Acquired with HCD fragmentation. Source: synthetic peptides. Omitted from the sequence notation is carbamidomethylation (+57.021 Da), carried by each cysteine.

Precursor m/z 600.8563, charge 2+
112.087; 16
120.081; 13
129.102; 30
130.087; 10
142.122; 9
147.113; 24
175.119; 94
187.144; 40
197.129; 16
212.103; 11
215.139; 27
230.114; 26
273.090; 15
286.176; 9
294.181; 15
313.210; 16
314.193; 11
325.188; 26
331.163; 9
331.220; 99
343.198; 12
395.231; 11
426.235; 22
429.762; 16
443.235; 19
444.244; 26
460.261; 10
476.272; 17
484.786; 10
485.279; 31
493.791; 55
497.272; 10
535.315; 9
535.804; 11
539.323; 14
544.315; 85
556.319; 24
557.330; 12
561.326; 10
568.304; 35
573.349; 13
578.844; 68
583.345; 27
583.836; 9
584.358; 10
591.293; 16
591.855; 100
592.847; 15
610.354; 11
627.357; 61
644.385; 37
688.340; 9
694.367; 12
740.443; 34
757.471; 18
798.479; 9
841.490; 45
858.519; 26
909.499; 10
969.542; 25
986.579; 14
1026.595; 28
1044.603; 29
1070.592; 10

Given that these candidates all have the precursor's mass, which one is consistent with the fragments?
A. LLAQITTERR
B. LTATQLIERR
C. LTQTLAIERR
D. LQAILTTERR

The answer is C, LTQTLAIERR. Matched b and y ions stand at 5 for A, 10 for B, 16 for C and 5 for D.

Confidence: confident
Marked peaks: 175.119 is y1, 331.220 is y2, 460.261 is y3, 573.349 is y4, 644.385 is y5, 757.471 is y6, 858.519 is y7, 429.762 is y7++, 986.579 is y8, 493.791 is y8++, 544.315 is y9++, 215.139 is b2, 343.198 is b3, 444.244 is b4, 557.330 is b5, 1026.595 is b9, 313.210 is y2-H2O, 314.193 is y2-NH3, 443.235 is y3-NH3, 556.319 is y4-NH3, 627.357 is y5-NH3, 740.443 is y6-NH3, 841.490 is y7-NH3, 969.542 is y8-NH3, 484.786 is y8-H2O++, 485.279 is y8-NH3++, 1070.592 is y9-NH3, 535.315 is y9-H2O++, 535.804 is y9-NH3++, 197.129 is b2-H2O, 325.188 is b3-H2O, 426.235 is b4-H2O, 539.323 is b5-H2O, 610.354 is b6-H2O, 187.144 is a2, 591.855 is p-H2O++, 212.103 is int TQ-H2O, 230.114 is int TQ, 286.176 is int TLA, 331.163 is int TQT, 112.087 is immonium R-NH3